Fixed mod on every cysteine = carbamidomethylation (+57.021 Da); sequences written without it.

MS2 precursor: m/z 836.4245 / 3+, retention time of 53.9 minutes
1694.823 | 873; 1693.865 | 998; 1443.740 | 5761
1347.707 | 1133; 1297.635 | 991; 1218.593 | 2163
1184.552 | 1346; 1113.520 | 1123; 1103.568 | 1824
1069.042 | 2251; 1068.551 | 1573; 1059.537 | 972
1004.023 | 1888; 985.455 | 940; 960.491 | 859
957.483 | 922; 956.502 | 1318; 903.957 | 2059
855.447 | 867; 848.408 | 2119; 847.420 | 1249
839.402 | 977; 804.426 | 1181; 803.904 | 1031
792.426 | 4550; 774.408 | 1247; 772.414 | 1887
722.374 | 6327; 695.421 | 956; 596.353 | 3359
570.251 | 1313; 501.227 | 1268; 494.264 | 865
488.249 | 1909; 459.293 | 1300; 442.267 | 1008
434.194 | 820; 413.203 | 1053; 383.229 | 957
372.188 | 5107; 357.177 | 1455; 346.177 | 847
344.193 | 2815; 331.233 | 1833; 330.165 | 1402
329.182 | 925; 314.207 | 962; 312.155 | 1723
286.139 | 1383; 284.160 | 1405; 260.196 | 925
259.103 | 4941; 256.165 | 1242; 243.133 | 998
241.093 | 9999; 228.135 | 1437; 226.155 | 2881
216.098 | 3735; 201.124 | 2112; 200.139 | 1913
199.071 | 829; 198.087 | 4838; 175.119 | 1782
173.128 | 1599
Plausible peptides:
1. [+43.0058]-TNLESILSYPKDFTCVHQALK: 99%
PTMs: carbamylation on the N-terminus | Formula: C111H175N29O35S | Calculated monoisotopic mass: 2506.2526 Da | Error: -0.4 ppm | Intensity explained: 65% | Backbone bonds with an ion: 16 of 20 | From protein: Plasma protease C1 inhibitor (SERPING1, P05155)
Peak labels: internal-SI-CO (173.128); internal-NL-CO (200.139); internal-SI (201.124); internal-PK (226.155); internal-NL (228.135); b2-H2O (241.093); internal-LE (243.133); b2 (259.103); y2 (260.196); internal-LES-H2O (312.155); y3-NH3 (314.207); internal-LES (330.165); y3 (331.233); a3 (344.193); internal-NLE (357.177); b3 (372.188); y4-NH3 (442.267); y4 (459.293); internal-PKDF (488.249); b4 (501.227); b5-H2O (570.251); y5 (596.353); y6 (695.421); y12++ (722.374); y13++ (803.904); y14++ (847.420); y7 (855.447); y15++ (903.957); y8 (956.502); y17++ (1004.023); y18-H2O++ (1059.537); y18++ (1068.551); y9 (1103.568); y10 (1218.593); y12 (1443.740)

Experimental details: The sample comes from Homo sapiens. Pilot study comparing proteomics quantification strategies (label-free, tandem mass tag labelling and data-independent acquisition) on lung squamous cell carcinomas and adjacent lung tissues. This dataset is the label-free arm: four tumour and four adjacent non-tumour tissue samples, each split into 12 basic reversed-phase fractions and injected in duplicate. Sample conditions: material: lung tissue; clinical group: lung squamous cell carcinoma tumor; method: label-free LC-MS/MS, Q Exactive, basic reversed-phase fractionation; fraction: bRPLC fraction 02. The proteins were cleaved with trypsin. Fragmentation mode: HCD.